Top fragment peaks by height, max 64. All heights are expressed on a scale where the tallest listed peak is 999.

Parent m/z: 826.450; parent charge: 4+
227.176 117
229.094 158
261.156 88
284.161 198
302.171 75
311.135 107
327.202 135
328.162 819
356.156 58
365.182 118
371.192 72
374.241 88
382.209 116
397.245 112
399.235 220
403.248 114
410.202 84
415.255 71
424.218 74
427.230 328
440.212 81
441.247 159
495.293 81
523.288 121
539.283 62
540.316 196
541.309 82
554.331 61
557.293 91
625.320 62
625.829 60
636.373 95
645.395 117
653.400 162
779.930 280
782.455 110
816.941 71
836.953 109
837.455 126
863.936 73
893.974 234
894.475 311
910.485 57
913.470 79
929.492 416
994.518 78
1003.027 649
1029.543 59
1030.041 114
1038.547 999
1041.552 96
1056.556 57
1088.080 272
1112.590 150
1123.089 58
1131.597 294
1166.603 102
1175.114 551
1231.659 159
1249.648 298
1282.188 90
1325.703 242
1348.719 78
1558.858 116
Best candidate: VNNVLISTLSSVAFANNPLVHAMQHGTLLGGK, probability 98%
Modified residues: none
Formula: C146H240N42O43S
Cleavages seen: 22 of 31
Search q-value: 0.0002
Source protein: (2E,6E)-farnesyl diphosphate synthase (ispA, A0A6L9JRG9)
Protein positions: 20-51
Taxon: Photorhabdus laumondii
Precursor neutral mass: 3301.771 Da
Order taken from the database: V1-N3, P18-L19, M23-Q24, G26-L28, G30-K32
Fragment matches: 261.156 -> y3, 374.241 -> y4, 645.395 -> y7, 782.455 -> y8, 1041.552 -> y10, 1112.590 -> y11, 1249.648 -> y12, 1348.719 -> y13, 1558.858 -> y15, 779.930 -> y15 2+, 836.953 -> y16 2+, 893.974 -> y17 2+, 929.492 -> y18 2+, 1003.027 -> y19 2+, 1038.547 -> y20 2+, 1088.080 -> y21 2+, 1175.114 -> y23 2+, 1231.659 -> y24 2+, 1282.188 -> y25 2+, 1325.703 -> y26 2+, 328.162 -> b3, 427.230 -> b4, 540.316 -> b5, 653.400 -> b6, 994.518 -> y19-NH3 2+, 1029.543 -> y20-H2O 2+, 1030.041 -> y20-NH3 2+, 1166.603 -> y23-NH3 2+, 311.135 -> b3-NH3, 410.202 -> b4-NH3, 523.288 -> b5-NH3, 636.373 -> b6-NH3, 399.235 -> a4, 227.176 -> internal LI, 229.094 -> internal NN, 284.161 -> internal IST-H2O, 302.171 -> internal IST, 327.202 -> internal NVL, 415.255 -> internal LIST, 441.247 -> internal NNVL, 837.455 -> y16 2+ iso1, 894.475 -> y17 2+ iso1

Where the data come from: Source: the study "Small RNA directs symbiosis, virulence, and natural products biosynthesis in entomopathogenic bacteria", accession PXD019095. The sample is from Photorhabdus laumondii. Proteolytic enzyme: trypsin. Which instrument? Q Exactive.